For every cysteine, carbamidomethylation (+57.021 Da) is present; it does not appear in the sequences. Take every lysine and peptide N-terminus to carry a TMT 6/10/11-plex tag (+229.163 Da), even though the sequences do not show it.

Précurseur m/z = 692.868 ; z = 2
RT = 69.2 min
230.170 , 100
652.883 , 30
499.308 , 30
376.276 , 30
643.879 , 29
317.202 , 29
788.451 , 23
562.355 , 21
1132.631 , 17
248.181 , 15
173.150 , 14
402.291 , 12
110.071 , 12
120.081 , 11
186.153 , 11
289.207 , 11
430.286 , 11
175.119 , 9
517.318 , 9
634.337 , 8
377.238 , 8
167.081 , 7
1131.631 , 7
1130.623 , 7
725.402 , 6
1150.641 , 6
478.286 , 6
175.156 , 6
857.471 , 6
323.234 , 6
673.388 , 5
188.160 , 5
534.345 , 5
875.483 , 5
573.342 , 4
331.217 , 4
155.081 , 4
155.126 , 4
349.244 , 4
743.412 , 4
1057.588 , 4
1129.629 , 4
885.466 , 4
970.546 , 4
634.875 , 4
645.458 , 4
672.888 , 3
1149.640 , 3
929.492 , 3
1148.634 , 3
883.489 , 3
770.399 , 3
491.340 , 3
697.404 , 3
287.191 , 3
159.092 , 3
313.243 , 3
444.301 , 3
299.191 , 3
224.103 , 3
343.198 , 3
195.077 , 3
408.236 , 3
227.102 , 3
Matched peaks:
| m/z | ion |
|---|---|
| 376.28 | y1 |
| 562.36 | y2 |
| 788.45 | y4 |
| 317.20 | b1 |
| 430.29 | b2 |
| 673.39 | y3-H2O |
| 857.47 | y5-H3PO4 |
| 970.55 | y6-H3PO4 |
| 499.31 | b3-H3PO4 |
| 725.40 | b5-H3PO4 |
| 289.21 | a1 |
| 402.29 | a2 |
| 643.88 | prec-H3PO4++ |
| 159.09 | imm. W |
| 230.17 | whole tag |
What it could be:
  SIS(ph)PEWK: 0.99
Modified residues: phosphorylation on S3
Calculated mass: 1383.7205 Da
Explained intensity: 52%
Cleavages seen: 5 of 6
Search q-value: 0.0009
Residues whose order the peaks leave open: P4-E5

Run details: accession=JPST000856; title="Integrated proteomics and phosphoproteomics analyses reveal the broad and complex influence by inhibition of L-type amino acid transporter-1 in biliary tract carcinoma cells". The origin of the sample is Homo sapiens. Recorded for this sample: strain: HuCCT1; material: biliary tract cancer cells; extract: IMAC phosphopeptide enrichment. Protein digestion was performed with trypsin. MS used: Q Exactive.